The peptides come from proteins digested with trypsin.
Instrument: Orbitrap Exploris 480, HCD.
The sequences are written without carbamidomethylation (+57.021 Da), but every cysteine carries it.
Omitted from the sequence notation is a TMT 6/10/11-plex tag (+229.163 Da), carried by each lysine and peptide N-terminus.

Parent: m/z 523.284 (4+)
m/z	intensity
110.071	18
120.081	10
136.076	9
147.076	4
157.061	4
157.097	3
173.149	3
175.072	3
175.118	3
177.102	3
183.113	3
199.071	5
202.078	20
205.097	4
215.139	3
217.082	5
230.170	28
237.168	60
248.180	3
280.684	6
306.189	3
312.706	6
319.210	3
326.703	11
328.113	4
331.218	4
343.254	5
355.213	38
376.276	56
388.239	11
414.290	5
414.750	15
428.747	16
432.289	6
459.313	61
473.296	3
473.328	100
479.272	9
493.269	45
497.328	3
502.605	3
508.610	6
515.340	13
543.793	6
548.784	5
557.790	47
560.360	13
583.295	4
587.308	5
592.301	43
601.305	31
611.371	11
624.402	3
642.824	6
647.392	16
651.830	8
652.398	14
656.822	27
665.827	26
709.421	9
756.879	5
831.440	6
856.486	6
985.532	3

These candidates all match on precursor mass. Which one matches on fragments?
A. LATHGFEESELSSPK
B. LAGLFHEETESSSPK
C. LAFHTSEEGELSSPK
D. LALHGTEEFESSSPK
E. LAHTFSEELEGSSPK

Which one? A, LATHGFEESELSSPK. Matched b and y ion counts: 21 for A, 9 for B, 11 for C, 9 for D and 11 for E.

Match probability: 99%
Marked peaks: H immonium = 110.071; F immonium = 120.081; int(SS-CO) = 147.076; int(SS-H2O) = 157.061; int(SS) = 175.072; int(GF-CO) = 177.102; int(ES-H2O) = 199.071; int(GF) = 205.097; int(ES) = 217.082; tag ion = 230.170; y2++ = 237.168; y3++ = 280.684; b4++ = 326.703; b1 = 343.254; b5++ = 355.213; y1 = 376.276; b2 = 414.290; b6++ = 428.747; y2 = 473.328; b7++ = 493.269; b3-H2O = 497.328; b3 = 515.340; b8-H2O++ = 548.784; b8++ = 557.790; y3 = 560.360; y14+++ = 583.295; b9-H2O++ = 592.301; b9++ = 601.305; a4 = 624.402; y4 = 647.392; b4 = 652.398; b10-H2O++ = 656.822; b10++ = 665.827; b5 = 709.421; b12-H2O++ = 756.879; b6 = 856.486; b7 = 985.532